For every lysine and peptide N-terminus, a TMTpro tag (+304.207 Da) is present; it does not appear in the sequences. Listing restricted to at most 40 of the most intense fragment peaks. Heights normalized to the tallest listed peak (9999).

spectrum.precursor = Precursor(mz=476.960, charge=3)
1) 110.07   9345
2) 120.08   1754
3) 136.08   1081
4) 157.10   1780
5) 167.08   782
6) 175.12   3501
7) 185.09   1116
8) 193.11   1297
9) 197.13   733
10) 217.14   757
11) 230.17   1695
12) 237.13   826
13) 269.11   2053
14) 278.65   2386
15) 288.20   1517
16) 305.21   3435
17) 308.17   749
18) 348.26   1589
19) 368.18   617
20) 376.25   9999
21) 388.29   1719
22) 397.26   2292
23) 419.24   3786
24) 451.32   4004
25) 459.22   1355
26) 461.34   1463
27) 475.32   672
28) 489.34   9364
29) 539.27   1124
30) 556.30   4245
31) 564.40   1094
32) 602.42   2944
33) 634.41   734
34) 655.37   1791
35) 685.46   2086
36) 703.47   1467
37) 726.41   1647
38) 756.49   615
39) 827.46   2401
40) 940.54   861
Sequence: AILTAVHMIR
Confidence in the match: 0.99
Other possibilities: none
Modified residues: only the fixed ones
Theoretical neutral mass: 1427.8607 Da
Intensity explained: 75%
Bonds covered: 9 of 9
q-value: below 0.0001
Species: Homo sapiens
Peak assignments:
ion	m/z
y1	175.12
y2	288.20
y3	419.24
y4	556.30
y4^2	278.65
y5	655.37
y6	726.41
y7	827.46
y8	940.54
b1	376.25
b2	489.34
b3	602.42
b4	703.47
y4-NH3	539.27
b4-H2O	685.46
b5-H2O	756.49
a1	348.26
a2	461.34
int. VH	237.13
int. HM	269.11
int. AVH	308.17
int. VHM	368.18
immonium H	110.07
cleaved tag	305.21

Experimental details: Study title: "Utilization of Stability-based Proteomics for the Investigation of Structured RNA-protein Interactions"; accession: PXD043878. Species: Homo sapiens. Sample details: strain: LNCaP; material: nuclear lysate. The proteins were cleaved with trypsin. Fragmentation: HCD; instrument: Orbitrap Exploris 480.